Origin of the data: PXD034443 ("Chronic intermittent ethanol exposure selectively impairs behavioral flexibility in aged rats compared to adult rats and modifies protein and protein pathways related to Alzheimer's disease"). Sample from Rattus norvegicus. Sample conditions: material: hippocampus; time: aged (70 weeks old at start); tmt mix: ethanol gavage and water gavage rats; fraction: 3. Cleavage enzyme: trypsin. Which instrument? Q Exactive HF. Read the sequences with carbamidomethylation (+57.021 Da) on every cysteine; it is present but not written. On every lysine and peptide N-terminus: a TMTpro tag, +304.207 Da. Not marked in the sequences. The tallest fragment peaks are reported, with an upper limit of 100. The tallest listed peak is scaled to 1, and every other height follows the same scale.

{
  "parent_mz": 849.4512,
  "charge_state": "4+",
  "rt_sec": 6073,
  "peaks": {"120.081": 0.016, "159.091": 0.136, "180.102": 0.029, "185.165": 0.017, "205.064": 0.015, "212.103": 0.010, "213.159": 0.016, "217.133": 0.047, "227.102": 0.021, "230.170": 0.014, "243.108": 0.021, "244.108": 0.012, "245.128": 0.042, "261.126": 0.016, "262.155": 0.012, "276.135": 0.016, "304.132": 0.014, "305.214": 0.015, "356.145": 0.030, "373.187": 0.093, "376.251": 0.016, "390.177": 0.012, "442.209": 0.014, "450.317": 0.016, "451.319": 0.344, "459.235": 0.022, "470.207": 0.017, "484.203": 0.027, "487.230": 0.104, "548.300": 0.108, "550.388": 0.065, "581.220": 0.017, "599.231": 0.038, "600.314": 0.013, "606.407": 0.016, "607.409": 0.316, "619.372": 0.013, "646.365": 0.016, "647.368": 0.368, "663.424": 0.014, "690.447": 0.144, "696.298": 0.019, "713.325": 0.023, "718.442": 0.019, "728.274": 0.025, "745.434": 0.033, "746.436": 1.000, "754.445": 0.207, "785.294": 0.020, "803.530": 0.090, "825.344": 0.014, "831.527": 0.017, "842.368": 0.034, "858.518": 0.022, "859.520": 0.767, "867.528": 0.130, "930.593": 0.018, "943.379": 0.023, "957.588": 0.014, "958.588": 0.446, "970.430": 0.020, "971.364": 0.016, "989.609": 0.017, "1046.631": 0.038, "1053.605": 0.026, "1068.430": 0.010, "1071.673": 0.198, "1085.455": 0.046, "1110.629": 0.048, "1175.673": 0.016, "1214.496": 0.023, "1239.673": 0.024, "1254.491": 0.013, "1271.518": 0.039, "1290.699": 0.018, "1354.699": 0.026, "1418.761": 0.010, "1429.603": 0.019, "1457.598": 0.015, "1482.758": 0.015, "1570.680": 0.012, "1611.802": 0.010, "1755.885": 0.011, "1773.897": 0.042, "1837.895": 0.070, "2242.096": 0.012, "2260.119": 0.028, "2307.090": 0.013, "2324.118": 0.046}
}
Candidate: AGDVVLVIPFQNPEEQDEGWLM(ox)GVK (99%)
Share of listed intensity explained: 90% | Backbone bonds with an ion: 19 of 24 | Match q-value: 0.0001 | Protein match: Myc box-dependent-interacting protein 1 (Bin1, O08839) | Residues: 538-562 | Taxon: Rattus norvegicus | Order not fixed by the main ion series: G2-D3, P9-N12, P13-E14
Ion assignments: 451.319 -> y1; 550.388 -> y2; 607.409 -> y3; 754.445 -> y4; 867.528 -> y5; 1053.605 -> y6; 1110.629 -> y7; 1239.673 -> y8; 1354.699 -> y9; 1482.758 -> y10; 1611.802 -> y11; 1837.895 -> y13; 2324.118 -> y17; 376.251 -> b1; 548.300 -> b3; 647.368 -> b4; 746.436 -> b5; 859.520 -> b6; 958.588 -> b7; 1071.673 -> b8; 690.447 -> y4-CH4SO; 803.530 -> y5-CH4SO; 989.609 -> y6-CH4SO; 1046.631 -> y7-CH4SO; 1175.673 -> y8-CH4SO; 1290.699 -> y9-CH4SO; 1418.761 -> y10-CH4SO; 1773.897 -> y13-CH4SO; 2260.119 -> y17-CH4SO; 2307.090 -> y17-NH3; 619.372 -> a4; 718.442 -> a5; 831.527 -> a6; 930.593 -> a7; 185.165 -> VL-CO internal; 205.064 -> M(ox)G internal; 212.103 -> NP internal; 213.159 -> VL internal; 217.133 -> PF-CO internal; 227.102 -> PE internal; 243.108 -> QN internal; 244.108 -> GW internal; 245.128 -> PF internal; 261.126 -> LM(ox) internal; 276.135 -> FQ internal; 304.132 -> M(ox)GV internal; 356.145 -> PEE internal; 373.187 -> PFQ internal; 390.177 -> FQN internal; 484.203 -> PEEQ internal; 487.230 -> PFQN internal; 599.231 -> PEEQD internal; 713.325 -> PFQNPE internal; 728.274 -> PEEQDE internal; 120.081 -> imm F; 159.091 -> imm W; 305.214 -> tag ion